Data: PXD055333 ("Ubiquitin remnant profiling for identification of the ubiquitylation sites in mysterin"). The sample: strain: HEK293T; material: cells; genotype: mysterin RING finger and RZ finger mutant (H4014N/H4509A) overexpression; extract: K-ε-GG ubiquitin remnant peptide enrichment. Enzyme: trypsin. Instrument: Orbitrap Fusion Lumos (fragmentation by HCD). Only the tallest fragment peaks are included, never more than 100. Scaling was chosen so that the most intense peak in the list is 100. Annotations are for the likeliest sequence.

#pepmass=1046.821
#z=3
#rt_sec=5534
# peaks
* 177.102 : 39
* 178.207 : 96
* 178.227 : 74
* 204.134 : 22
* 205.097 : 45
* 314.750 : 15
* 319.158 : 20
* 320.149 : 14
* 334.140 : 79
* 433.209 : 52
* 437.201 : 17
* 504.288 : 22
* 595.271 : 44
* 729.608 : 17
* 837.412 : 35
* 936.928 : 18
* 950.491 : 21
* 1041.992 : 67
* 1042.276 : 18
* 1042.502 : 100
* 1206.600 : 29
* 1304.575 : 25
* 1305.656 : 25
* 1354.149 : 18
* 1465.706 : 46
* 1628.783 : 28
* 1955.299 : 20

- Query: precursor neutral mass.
  3137.441 Da, the result of (m/z minus 1.00728) times 3.

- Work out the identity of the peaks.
  204.13 y2
319.16 y3
595.27 y5
837.41 y6
950.49 y7
1206.60 y9
1305.66 y10
1465.71 y11
1628.78 y12
936.93 y14(2+)
1041.99 y16(2+)
205.10 b2
334.14 b3
433.21 b4
177.10 a2
1042.50 y16(2+) 13C

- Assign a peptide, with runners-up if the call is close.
  GFEVIYMSEPIDEYC(cam)VQQLK(gg)EFDGK (prob. 99%)

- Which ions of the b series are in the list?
  b2, b3 and b4.